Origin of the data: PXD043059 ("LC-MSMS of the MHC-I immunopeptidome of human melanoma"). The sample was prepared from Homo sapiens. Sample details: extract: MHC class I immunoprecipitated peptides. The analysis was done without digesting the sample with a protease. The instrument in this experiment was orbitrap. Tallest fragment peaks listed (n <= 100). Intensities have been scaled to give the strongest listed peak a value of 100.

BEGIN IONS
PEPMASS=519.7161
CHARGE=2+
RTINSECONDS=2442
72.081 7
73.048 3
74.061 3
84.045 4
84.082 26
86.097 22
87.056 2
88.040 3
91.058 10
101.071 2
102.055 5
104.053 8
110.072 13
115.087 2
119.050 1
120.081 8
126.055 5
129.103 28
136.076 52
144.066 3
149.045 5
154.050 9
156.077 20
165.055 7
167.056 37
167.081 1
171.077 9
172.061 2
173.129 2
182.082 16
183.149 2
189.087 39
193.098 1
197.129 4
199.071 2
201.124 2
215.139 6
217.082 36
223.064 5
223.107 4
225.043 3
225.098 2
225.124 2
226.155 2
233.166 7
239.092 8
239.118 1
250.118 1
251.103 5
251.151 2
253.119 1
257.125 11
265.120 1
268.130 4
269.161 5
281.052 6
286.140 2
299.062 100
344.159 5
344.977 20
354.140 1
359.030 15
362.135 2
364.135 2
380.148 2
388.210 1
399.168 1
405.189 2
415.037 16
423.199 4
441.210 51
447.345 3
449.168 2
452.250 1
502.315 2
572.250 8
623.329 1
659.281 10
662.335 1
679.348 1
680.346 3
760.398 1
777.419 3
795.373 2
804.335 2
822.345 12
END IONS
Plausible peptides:
- SEYSMPSTH, probability 0.99
Theoretical neutral mass: 1037.4124 Da
Error: +5.0 ppm
Matched intensity: 40%
Cleavages seen: 7 of 8
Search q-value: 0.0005
Peak labels:
mz,ion
74.061,immonium T
84.045,immonium E-H2O
102.055,immonium E
104.053,immonium M
110.072,immonium H
136.076,immonium Y
156.077,y1
189.087,a2
199.071,b2-H2O
217.082,b2
239.118,y2-H2O
257.125,y2
268.130,internal PST-H2O
286.140,internal PST
344.159,y3
362.135,b3-H2O
380.148,b3
423.199,y4-H2O
441.210,y4
449.168,b4-H2O
572.250,y5
659.281,y6
804.335,y7-H2O
822.345,y7